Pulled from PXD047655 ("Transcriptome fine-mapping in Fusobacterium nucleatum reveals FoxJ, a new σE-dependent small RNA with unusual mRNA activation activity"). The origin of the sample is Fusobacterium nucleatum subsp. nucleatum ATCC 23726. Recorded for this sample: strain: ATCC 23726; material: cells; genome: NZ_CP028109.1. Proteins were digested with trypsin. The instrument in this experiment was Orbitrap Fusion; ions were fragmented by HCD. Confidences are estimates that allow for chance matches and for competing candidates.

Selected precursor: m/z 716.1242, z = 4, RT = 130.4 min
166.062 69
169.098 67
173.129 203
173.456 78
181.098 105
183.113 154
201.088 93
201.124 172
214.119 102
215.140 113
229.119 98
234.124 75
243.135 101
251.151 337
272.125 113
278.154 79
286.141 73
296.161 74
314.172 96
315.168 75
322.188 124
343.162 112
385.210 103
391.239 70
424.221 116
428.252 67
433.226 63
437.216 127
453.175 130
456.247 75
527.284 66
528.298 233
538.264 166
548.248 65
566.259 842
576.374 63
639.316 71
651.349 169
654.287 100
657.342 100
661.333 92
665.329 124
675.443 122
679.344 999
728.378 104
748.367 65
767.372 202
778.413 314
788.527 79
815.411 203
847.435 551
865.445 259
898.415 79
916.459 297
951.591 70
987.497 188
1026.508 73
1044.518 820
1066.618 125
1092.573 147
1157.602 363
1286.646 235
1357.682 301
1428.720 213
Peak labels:
  278.154 y(2)
  391.239 y(3)
  528.298 y(4)
  657.342 y(5)
  728.378 y(6)
  815.411 y(7)
  916.459 y(8)
  987.497 y(9)
  1044.518 y(10)
  1157.602 y(11)
  1286.646 y(12)
  1357.682 y(13)
  1428.720 y(14)
  847.435 y(25)+++
  251.151 b(2)
  322.188 b(3)
  437.216 b(4)
  566.259 b(5)
  679.344 b(6)
  778.413 b(7)
  865.445 b(8)
  433.226 b(8)++
  1092.573 b(11)
  1026.508 y(10)-H2O
  548.248 b(5)-H2O
  661.333 b(6)-H2O
  424.221 b(8)-H2O++
  538.264 a(5)
  651.349 a(6)
  173.129 SL-CO internal
  183.113 SL-H2O internal
  201.088 AE internal
  201.124 SL internal
  214.119 GGV internal
  215.140 EI-CO internal
  229.119 VE internal
  243.135 EI internal
  272.125 AAE internal
  286.141 GVE internal
  296.161 ELA-H2O internal
  314.172 ELA internal
  315.168 SLGG internal
  343.162 GGVE internal
  385.210 ELAA internal
  453.175 HADE internal
First choice: IHADEIVSLGGVELAAELGATSAEHLMK - possible / IHADEIVSLGGVELAAEIGATSAEHLMK - possible
These differ only by I and L, which have the same mass.
Observed mass: 2860.468 Da